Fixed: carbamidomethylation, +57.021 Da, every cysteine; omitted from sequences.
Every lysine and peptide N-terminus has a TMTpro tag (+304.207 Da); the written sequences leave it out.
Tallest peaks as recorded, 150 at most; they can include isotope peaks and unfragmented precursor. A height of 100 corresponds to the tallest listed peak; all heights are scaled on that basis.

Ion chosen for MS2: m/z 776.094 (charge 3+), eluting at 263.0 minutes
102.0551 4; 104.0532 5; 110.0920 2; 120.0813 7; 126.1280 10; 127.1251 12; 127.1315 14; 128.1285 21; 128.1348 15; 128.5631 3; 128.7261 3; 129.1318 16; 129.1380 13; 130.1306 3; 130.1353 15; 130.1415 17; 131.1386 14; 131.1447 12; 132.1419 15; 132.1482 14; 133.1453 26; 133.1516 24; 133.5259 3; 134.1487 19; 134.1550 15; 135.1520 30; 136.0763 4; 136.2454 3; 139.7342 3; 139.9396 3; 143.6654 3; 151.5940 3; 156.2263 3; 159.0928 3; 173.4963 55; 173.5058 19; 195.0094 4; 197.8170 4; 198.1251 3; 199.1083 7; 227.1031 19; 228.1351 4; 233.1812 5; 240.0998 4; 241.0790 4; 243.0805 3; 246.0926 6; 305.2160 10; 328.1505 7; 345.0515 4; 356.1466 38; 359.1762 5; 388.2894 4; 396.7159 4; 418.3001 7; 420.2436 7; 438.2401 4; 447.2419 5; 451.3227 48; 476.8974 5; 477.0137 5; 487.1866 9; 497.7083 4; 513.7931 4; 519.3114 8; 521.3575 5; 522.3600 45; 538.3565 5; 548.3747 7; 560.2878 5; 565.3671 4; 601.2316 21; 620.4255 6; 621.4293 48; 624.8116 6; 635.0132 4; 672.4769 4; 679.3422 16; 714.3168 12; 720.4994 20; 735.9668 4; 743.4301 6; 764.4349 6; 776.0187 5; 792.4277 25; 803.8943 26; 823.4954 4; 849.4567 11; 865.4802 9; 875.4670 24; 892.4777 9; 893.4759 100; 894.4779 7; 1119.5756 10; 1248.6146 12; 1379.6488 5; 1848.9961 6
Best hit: DVCLTPEEMNLVVAK
Conf.: near certain, 99%
Bond coverage: 12 of 14; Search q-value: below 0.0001; Protein match: Fanconi anemia group I protein homolog (Fanci, Q8K368); Location: 183-197; Organism: Mus musculus; Observed mass: 2325.260 Da
Fragment annotation: {"451.3227": "y(1)", "522.3600": "y(2)", "621.4293": "y(3)", "720.4994": "y(4)", "420.2436": "b(1)", "519.3114": "b(2)", "679.3422": "b(3)", "792.4277": "b(4)", "893.4759": "b(5)", "1119.5756": "b(7)", "1248.6146": "b(8)", "1379.6488": "b(9)", "875.4670": "b(5)-H2O", "764.4349": "a(4)", "865.4802": "a(5)", "199.1083": "int(TP)", "227.1031": "int(PE)", "228.1351": "int(NL)", "246.0926": "int(MN)", "328.1505": "int(TPE)", "356.1466": "int(PEE)", "359.1762": "int(MNL)", "487.1866": "int(PEEM)", "601.2316": "int(PEEMN)", "714.3168": "int(PEEMNL)", "102.0551": "imm E", "104.0532": "imm M", "305.2160": "whole tag", "126.1280": "tag reporter", "127.1251": "tag reporter", "127.1315": "tag reporter", "128.1285": "tag reporter", "128.1348": "tag reporter", "129.1318": "tag reporter", "129.1380": "tag reporter", "130.1306": "tag reporter", "130.1353": "tag reporter", "130.1415": "tag reporter", "131.1386": "tag reporter", "131.1447": "tag reporter", "132.1419": "tag reporter", "132.1482": "tag reporter", "133.1453": "tag reporter", "133.1516": "tag reporter", "134.1487": "tag reporter", "134.1550": "tag reporter", "135.1520": "tag reporter", "894.4779": "b(5) iso1"}

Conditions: Organism: Mus musculus. Digestion was done with trypsin. The spectra come from Orbitrap Fusion, and fragmentation was by HCD.